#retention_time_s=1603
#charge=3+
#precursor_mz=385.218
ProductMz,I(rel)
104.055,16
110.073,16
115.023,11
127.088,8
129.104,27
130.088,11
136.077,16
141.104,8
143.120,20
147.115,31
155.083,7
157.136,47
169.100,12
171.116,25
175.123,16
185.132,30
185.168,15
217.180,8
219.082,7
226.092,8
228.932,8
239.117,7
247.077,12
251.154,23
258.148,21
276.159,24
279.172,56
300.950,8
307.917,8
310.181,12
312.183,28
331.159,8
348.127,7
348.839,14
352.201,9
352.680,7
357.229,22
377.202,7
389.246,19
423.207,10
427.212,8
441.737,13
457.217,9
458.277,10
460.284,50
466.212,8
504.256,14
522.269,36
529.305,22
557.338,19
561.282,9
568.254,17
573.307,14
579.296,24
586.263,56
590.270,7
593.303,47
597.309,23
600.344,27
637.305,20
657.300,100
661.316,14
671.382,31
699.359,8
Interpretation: LHTTSGPAIEK
Assignment confidence: almost certain
Modifications: none
Calculated monoisotopic mass: 1152.6139 Da
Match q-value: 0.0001
Protein: Holliday junction branch migration complex subunit RuvB (ruvB, A0A1D2KC19)
Protein positions: 81-91
Organism: Brochothrix thermosphacta
Peak assignments: 110.073 is H immonium, 129.104 is y1-H2O, 130.088 is y1-NH3, 147.115 is y1, 251.154 is b2, 258.148 is y2-H2O, 276.159 is y2, 279.172 is y5++, 352.201 is b3, 389.246 is y3, 460.284 is y4, 522.269 is b5-H2O, 557.338 is y5, 579.296 is b6-H2O, 597.309 is b6

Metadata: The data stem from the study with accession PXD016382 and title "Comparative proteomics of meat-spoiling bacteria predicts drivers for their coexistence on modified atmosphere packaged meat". Sample conditions: material: bacterial cells; medium: meat simulation medium; time: exponential growth phase. Proteolysis was carried out with trypsin. Mass spectrometer Q Exactive HF-X, fragmentation HCD.